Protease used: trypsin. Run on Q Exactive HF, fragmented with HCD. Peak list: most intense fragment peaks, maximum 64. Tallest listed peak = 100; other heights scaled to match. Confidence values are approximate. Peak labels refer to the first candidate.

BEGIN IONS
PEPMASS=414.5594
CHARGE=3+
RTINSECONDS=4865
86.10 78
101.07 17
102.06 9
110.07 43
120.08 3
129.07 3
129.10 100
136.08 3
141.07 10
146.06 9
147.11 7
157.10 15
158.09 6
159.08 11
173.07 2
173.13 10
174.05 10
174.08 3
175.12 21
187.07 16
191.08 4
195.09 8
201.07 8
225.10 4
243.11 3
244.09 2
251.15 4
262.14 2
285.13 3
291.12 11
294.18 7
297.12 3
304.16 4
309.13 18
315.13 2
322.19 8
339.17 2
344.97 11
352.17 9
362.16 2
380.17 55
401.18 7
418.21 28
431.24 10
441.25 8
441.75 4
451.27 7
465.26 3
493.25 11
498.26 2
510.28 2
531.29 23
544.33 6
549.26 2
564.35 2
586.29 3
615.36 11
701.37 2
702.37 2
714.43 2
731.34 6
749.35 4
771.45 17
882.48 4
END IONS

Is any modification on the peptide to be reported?
No.

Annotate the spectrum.
m/z 86.10: immonium L/I
m/z 101.07: immonium Q
m/z 102.06: immonium E
m/z 110.07: immonium H
m/z 120.08: immonium F
m/z 129.10: a_2
m/z 147.11: y_1
m/z 157.10: b_2
m/z 159.08: int GE-CO
m/z 187.07: int GE
m/z 251.15: int LH
m/z 285.13: int HF
m/z 294.18: y_2
m/z 322.19: int ALH
m/z 431.24: y_3
m/z 441.75: y_8-NH3++
m/z 544.33: y_4
m/z 615.36: y_5
m/z 714.43: y_6
m/z 771.45: y_7
m/z 882.48: y_8-NH3

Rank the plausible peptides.
- GVGEQGVALHFK (very strong, 99%)

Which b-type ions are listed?
b2.

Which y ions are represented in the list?
y1, y2, y3, y4, y5, y6 and y7.

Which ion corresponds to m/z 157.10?
m/z 157.10 = b_2; the first 2 residues (GV), charge 1+.

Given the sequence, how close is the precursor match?
Against the calculated m/z of 414.5594, the error is 0.0 ppm.